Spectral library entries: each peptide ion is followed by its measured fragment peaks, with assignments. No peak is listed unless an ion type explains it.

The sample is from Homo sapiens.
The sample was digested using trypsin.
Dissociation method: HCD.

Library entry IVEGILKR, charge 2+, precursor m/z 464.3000
175.118 136 y1+
185.164 587 a2+
201.123 55 internal-VE-CO
213.159 228 b2+
229.117 17 internal-VE
303.211 19 y2+
342.202 16 b3+
349.220 97 y6-H2O++
358.225 105 y6++
399.223 16 b4+
407.759 175 y7++
416.296 70 y3+
529.381 16 y4+
586.401 297 y5+
697.437 54 y6-H2O+
698.422 48 y6-NH3+
715.443 999 y6+
814.510 190 y7+
Probability correct: 99%

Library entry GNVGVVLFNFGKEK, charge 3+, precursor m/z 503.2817
102.056 78 imm. E
120.081 859 imm. F
129.102 999 y1-H2O+
130.086 151 y1-NH3+
147.113 124 y1+
155.045 395 b2-NH3+
172.072 703 b2+
254.113 134 b3-NH3+
256.165 307 internal-VGV
258.144 99 y2-H2O+
311.134 200 b4-NH3+
319.140 60 internal-NFG
333.192 64 internal-FGK
404.250 58 y3+
461.274 147 y4+
462.234 54 internal-FGKE
608.338 159 y5+
705.354 101 y6-NH3+
722.383 221 y6+
869.448 346 y7+
982.531 209 y8+
1081.600 67 y9+
Probability correct: 99%